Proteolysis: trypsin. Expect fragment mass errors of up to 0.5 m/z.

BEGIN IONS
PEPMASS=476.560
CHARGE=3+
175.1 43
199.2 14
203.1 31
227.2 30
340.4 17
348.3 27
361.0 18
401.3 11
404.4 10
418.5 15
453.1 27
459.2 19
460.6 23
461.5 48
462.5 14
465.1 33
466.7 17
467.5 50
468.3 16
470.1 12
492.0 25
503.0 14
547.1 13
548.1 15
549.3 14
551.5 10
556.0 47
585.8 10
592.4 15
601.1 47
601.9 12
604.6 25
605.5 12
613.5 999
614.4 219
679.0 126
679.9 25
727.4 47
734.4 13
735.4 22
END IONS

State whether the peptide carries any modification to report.
The answer is no.

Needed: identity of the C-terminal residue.
Lysine [K].

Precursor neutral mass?
Neutral mass: 1426.658 Da; formula: (m/z − 1.00728) × 3.

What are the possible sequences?
AMDQFDKLMSNK
Confidence: 99%
Other possibilities: none close

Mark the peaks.
348.3 (y3); 492.0 (y8^2+); 556.0 (y9^2+); 613.5 (y10^2+); 679.0 (y11^2+); 453.1 (y11^3+); 203.1 (b2); 175.1 (a2)

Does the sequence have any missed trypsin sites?
The peptide has 1, after K7.

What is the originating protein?
Sema domain-containing protein (A0A8W8LTF4), residues 1320 to 1331; it is shared, with other genes numbering 1.